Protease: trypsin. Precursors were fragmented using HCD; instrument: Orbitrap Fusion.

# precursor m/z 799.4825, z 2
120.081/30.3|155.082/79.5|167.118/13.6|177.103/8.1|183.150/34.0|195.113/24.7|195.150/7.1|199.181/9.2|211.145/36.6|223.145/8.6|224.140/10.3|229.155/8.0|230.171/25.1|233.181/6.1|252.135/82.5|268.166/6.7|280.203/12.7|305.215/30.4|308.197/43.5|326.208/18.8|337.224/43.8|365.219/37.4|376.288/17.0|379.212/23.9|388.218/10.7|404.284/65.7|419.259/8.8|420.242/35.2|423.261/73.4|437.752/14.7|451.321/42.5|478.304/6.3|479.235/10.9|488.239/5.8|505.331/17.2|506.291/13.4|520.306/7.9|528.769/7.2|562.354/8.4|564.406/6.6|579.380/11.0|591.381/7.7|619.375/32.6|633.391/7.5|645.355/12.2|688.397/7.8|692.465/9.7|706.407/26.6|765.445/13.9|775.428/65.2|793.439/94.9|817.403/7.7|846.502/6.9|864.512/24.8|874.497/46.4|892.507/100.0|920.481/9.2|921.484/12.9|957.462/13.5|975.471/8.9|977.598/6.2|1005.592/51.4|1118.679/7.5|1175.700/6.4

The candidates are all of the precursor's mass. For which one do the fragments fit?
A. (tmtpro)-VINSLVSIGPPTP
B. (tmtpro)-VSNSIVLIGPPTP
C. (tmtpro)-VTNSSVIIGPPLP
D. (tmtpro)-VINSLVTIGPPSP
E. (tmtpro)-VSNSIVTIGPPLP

Choice C, (tmtpro)-VTNSSVIIGPPLP.

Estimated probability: 0.99
Interpreted peaks:
ion	m/z
int(GP)	155.082
int(PP-CO)	167.118
int(PP)	195.113
y(2)-H2O	211.145
y(2)	229.155
int(GPP)	252.135
int(IGP)	268.166
intact tag	305.215
y(3)-H2O	308.197
y(3)	326.208
int(IGPP)	365.219
a(1)	376.288
b(1)	404.284
y(4)	423.261
b(2)	505.331
a(3)	591.381
b(3)	619.375
b(4)-H2O	688.397
b(4)	706.407
a(5)	765.445
b(5)-H2O	775.428
b(5)	793.439
a(6)	864.512
b(6)-H2O	874.497
b(6)	892.507
a(7)	977.598
b(7)	1005.592
b(8)	1118.679
b(9)	1175.700